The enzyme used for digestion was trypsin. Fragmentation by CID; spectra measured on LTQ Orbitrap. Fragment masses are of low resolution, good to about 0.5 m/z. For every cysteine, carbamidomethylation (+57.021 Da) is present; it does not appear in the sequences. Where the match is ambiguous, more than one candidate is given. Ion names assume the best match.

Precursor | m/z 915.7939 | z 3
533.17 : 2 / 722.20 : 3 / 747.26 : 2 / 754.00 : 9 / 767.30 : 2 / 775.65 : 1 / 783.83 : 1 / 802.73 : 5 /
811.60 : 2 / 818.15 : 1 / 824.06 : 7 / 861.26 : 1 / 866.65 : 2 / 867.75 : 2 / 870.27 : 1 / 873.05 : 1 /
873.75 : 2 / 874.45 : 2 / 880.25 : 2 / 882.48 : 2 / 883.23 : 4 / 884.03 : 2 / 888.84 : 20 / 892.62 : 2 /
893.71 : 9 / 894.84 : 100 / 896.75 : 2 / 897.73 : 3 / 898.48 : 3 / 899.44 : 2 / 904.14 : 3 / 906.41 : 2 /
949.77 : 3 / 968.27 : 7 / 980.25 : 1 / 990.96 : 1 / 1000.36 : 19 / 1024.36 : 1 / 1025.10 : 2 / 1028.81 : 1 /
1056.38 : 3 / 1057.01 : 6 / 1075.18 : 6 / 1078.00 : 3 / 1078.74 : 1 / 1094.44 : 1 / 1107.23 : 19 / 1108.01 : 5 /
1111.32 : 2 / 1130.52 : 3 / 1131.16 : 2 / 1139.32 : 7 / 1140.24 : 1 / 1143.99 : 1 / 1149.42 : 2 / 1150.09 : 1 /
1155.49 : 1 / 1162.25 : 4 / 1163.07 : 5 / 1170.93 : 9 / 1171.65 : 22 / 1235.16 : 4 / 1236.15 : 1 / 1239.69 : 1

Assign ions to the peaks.
y14²⁺ 754.00, y15²⁺ 811.60, y17²⁺ 949.77, y18²⁺ 1000.36, y21²⁺ 1170.93, y22²⁺ 1235.16, y20²⁺ or b19²⁺ 1107.23

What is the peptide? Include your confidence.
1. M(ox)EKQTITIYDVAREANVSM(ox)ATVSR, 99%

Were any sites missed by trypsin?
Missed sites: 2, after K3 and R13.

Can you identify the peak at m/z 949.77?
m/z 949.77 is due to y17²⁺, that is, the last 17 residues (IYDVAREANVSMATVSR), charge 2+.